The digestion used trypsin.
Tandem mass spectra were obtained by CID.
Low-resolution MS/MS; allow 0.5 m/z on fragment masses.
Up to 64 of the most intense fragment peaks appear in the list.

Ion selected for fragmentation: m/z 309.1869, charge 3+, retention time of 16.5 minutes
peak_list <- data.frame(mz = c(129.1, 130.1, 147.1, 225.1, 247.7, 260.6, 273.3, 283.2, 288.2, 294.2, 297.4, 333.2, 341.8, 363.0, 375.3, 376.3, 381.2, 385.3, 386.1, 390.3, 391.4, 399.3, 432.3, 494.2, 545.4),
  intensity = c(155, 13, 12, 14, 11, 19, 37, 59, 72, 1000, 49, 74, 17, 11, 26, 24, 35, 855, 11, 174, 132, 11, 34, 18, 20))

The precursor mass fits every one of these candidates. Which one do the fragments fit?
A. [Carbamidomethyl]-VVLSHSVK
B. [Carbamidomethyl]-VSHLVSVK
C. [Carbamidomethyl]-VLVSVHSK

B fits best. Count of matched b and y ions: 5 for A, 12 for B and 3 for C.

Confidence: 85%
Labelled peaks: [(129.1, "a1 or y1-H2O"), (273.3, "y5++"), (288.2, "b5-H2O++"), (297.4, "b5++"), (333.2, "y3"), (381.2, "b3"), (385.3, "y7++"), (390.3, "b7++"), (432.3, "y4"), (494.2, "b4"), (545.4, "y5")]